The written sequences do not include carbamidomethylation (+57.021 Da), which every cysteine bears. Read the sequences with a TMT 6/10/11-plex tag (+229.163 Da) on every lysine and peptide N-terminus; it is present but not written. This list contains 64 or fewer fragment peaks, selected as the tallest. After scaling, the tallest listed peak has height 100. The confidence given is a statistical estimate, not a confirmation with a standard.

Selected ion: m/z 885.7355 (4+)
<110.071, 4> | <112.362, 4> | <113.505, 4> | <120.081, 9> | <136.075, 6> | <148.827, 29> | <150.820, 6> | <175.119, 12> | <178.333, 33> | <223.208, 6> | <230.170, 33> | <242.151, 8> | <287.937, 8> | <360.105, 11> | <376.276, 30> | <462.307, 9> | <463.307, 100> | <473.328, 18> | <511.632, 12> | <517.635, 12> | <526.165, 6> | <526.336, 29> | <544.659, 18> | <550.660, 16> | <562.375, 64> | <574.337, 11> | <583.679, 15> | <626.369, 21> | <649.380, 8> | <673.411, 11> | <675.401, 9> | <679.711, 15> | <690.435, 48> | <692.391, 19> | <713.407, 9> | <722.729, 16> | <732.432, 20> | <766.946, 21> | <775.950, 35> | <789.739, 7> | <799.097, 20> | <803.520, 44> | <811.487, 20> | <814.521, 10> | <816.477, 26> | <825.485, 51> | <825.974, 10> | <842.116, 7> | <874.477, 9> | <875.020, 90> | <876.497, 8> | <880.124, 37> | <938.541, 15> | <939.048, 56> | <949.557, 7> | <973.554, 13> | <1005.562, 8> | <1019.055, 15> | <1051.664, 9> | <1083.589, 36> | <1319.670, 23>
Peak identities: imm. H (110.071), intact tag (230.170), internal-IQ (242.151), internal-DED (360.105), y1 (376.276), y2 (463.307), b10^3+ (517.635), b5^2+ (526.336), b11^3+ (550.660), y3 (562.375), b12^3+ (583.679), b13^3+ (626.369), y4-NH3 (673.411), b14^3+ (679.711), y4 (690.435), b15^3+ (722.729), b9^2+ (732.432), b10-H2O^2+ (766.946), b10^2+ (775.950), y5 (803.520), b11-H2O^2+ (816.477), b11^2+ (825.485), b12^2+ (875.020), b19^3+ (880.124), b13^2+ (939.048), b14^2+ (1019.055), b5 (1051.664), b15^2+ (1083.589), b19^2+ (1319.670)
Possible sequences: {"EVVKHPSVESVVQCEIDEDVIQVSK": "99%"}
PTMs: only the fixed ones
Chemical formula: C146[13C]12H262N35[15N]3O50S
Theoretical neutral mass: 3538.9161 Da
Precursor error: -0.9 ppm
Explained intensity: 71%
Bond coverage: 14 of 24
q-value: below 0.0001
Protein: Spermidine synthase (SRM, P19623)
Organism: Homo sapiens
Stretches of unproven order: E1-H5, P6-E9, I16-D19

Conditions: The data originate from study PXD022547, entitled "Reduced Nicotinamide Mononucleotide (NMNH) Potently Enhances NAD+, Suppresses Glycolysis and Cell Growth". Sample: Homo sapiens. Experimental condition: material: cultured cells. The proteins underwent trypsin digestion. Acquisition details: instrument Orbitrap Fusion Lumos, fragmentation HCD.